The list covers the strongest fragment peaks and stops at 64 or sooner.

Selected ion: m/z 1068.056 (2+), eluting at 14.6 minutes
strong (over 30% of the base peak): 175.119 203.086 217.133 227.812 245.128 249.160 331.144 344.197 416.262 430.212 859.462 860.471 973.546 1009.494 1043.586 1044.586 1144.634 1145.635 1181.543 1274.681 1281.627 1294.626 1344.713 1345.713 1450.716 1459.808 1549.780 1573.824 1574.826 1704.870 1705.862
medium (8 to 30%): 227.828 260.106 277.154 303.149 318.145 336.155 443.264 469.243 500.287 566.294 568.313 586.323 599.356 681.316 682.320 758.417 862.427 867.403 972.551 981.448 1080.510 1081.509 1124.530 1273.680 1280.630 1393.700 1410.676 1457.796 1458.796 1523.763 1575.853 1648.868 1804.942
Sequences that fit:
  ELPFVVGVLGDFSAASELER, probability 99%
Modifications: none
Share of listed intensity explained: 28%
Bond coverage: 9 of 19
Precursor neutral mass: 2134.097 Da
Peak identities:
175.119 y1
344.197 PFV internal
443.264 PFVV internal
469.243 b4-H2O
500.287 PFVVG internal
568.313 b5-H2O
586.323 b5
599.356 PFVVGV internal
862.427 y8
1009.494 y9
1124.530 y10
1181.543 y11
1273.680 b12
1294.626 y12
1393.700 y13
1450.716 y14
1549.780 y15
Likely also present: GAMAVMDIAETAITNLDQIR/2 at m/z 1067.04, with b3 260.106, b4 331.144, y3 416.262, b5 430.212, y6 758.417, y7 859.462, y8 972.551, y9 1043.586, y10 1144.634, y12 1344.713, y13 1457.796

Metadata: The sample was digested using trypsin. Instrument for these spectra: Orbitrap Exploris 240.